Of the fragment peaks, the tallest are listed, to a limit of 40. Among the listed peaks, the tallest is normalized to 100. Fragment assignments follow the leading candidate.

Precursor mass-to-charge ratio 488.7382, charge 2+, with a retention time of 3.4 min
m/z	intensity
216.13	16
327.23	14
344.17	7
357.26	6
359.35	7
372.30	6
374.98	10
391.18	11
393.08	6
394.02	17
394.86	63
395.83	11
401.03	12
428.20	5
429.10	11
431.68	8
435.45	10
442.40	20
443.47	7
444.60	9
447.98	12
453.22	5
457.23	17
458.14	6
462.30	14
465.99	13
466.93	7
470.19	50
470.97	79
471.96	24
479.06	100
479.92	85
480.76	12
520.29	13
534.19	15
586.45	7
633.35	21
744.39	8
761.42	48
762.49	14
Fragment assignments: b(2) 216.13; b(3)-NH3 327.23; b(3) 344.17; y(6)-H2O++ 372.30; y(3) 391.18; b(4) 457.23; b(4) isotope 458.14; y(4) 520.29; b(5) 586.45; y(5) 633.35; y(6)-NH3 744.39; y(6) 761.42; y(6) isotope 762.49
Possible identities:
1) SQQLESER (secure, 98%)
Monoisotopic mass: 975.4621 Da | Error: -0.3 ppm | Intensity explained: 23% | Bond coverage: 4 of 7 | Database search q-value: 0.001 | Neutral mass: 975.462 Da

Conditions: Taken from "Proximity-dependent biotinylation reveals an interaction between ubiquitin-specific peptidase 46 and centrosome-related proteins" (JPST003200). This one is from Mus musculus. The study maps the protein neighbourhood of the deubiquitinase USP46 by proximity-dependent biotinylation (BioID). Neuro2a cells with a knock-in of wild-type or ΔK92 USP46 fused to the BirA(R118G) biotin ligase were treated with biotin. Biotinylated proteins were pulled down with streptavidin and compared with those from intact Neuro2a cells. Conditions of this sample: strain: Neuro2a; material: cells; treatment: biotin; extract: streptavidin pull-down, SDS-PAGE gel slice, in-gel trypsin digest; method: nanoLC C18, LTQ-Orbitrap Velos Pro, data-dependent CID. Protease: trypsin. Fragment masses are of low resolution, good to about 0.5 m/z.